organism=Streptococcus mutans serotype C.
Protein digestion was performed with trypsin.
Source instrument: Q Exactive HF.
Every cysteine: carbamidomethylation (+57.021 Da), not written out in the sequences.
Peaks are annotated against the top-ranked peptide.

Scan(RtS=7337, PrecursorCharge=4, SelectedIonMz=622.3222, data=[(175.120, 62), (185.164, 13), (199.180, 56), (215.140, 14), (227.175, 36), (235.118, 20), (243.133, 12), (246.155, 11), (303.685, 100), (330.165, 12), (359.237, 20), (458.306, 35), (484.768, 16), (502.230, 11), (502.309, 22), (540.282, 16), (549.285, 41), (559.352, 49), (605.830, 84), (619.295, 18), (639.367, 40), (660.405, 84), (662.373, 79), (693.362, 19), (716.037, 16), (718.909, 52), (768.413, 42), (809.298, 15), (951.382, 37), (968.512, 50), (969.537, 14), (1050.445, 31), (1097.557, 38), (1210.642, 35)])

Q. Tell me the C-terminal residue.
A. Arginine (R).

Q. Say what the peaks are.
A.
  175.120 y1
  502.309 y4
  639.367 y5
  768.413 y6
  968.512 y8
  484.768 y8++
  1097.557 y9
  549.285 y9++
  1210.642 y10
  605.830 y10++
  662.373 y11++
  718.909 y12++
  809.298 b8
  951.382 b10
  1050.445 b11
  540.282 y9-H2O++
  502.230 b5-CH4SO
  199.180 int(LI-CO)
  215.140 int(LE-CO)
  227.175 int(LI)
  243.133 int(LE)
  330.165 int(LES)

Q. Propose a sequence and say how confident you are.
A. N(deam)GFVM(ox)GEGAAVLILESLEHAQKR
ID confidence: 90%